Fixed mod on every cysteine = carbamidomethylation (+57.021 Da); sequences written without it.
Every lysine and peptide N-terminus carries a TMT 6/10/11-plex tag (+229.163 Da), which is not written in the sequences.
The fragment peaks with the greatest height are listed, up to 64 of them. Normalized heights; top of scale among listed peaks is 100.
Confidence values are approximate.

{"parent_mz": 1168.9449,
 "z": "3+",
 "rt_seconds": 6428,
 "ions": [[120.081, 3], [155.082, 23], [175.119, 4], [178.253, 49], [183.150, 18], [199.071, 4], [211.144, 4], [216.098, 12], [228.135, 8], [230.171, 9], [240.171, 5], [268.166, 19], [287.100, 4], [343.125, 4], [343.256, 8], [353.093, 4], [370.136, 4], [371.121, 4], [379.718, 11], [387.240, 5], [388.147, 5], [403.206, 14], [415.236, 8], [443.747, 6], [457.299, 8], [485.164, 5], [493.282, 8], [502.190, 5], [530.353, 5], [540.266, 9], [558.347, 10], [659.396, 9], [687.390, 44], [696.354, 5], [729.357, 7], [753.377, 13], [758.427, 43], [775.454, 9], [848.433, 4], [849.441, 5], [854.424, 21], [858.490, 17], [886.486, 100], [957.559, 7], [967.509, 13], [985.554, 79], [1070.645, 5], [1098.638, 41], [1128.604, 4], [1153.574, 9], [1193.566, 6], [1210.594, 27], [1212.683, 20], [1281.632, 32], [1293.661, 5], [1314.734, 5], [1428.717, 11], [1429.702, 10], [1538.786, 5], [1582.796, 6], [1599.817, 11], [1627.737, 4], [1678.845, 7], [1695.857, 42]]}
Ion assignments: 120.081 = immonium F, 155.082 = int(PG), 175.119 = y1+, 183.150 = int(PI-CO), 211.144 = int(PI), 216.098 = int(NT), 228.135 = int(QV), 230.171 = tag ion, 268.166 = int(IPG), 287.100 = int(DGN), 343.256 = b1+, 388.147 = int(NTDG), 403.206 = y4+, 415.236 = int(PGLF), 457.299 = b2+, 530.353 = a3+, 540.266 = y5+, 558.347 = b3+, 659.396 = a4+, 687.390 = b4+, 696.354 = y7+, 753.377 = y8+, 758.427 = b5+, 848.433 = y18++, 854.424 = y9+, 858.490 = a6+, 886.486 = b6+, 957.559 = a7+, 967.509 = y10+, 985.554 = b7+, 1070.645 = a8+, 1098.638 = b8+, 1153.574 = y12+, 1193.566 = y13-NH3+, 1210.594 = y13+, 1212.683 = b9+, 1281.632 = y14+, 1582.796 = b13-NH3+, 1599.817 = b13+, 1695.857 = y18+
Assignment: INTEAQVLNTDGNPIPGLFAGGEITGGVHGGNR
P(correct): 0.99
Modifications: only the fixed ones
Calculated mass: 3503.7960 Da
Bond coverage: 21 of 32
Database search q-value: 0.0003
Observed mass: 3503.813 Da

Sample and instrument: The sample was prepared from Desulfitobacterium hafniense DCB-2. Sample details: strain: DCB-2; material: cells; extract: OFF-Gel peptide fraction; fraction: 03. Digestion: trypsin. Instrument: Orbitrap Fusion Lumos (fragmentation by HCD).